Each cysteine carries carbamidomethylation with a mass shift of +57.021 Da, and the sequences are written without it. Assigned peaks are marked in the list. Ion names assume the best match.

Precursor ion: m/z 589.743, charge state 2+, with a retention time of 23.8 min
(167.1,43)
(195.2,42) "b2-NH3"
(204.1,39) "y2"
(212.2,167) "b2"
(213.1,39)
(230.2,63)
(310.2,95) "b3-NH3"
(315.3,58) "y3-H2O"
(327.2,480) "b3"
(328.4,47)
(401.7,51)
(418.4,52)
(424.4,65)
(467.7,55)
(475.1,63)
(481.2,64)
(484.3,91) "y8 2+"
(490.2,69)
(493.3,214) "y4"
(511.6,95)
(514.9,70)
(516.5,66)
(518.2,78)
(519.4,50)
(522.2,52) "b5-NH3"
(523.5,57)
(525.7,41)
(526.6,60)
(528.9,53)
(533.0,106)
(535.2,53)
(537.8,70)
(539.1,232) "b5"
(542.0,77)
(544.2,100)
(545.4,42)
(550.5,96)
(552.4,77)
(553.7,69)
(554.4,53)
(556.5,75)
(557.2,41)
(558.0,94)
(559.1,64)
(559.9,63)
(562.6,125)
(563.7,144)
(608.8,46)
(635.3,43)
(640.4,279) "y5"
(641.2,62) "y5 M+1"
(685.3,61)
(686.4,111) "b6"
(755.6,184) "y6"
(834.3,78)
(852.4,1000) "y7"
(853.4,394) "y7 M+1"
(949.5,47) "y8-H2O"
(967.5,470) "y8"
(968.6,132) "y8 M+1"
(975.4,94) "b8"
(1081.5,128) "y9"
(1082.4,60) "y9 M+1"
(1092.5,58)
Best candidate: PNDPDFCEGK (confidence 99%)
Modifications: only the fixed ones | Chemical formula: C49H71N13O19S | Calculated monoisotopic mass: 1177.4710 Da | Matched intensity: 61% | Bonds covered: 7 of 9 | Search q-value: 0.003 | Measured neutral mass: 1177.471 Da | Cleavage: one end was not made by the enzyme | Order taken from the database: C7-E8, G9-K10

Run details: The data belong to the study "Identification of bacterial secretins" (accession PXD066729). The sample: organism: Microcoleus autumnalis (Phormidium autumnale); material: cell envelope. For digestion, trypsin was used. Acquisition: CID on LTQ Orbitrap Elite. Low-resolution MS/MS; allow 0.5 m/z on fragment masses.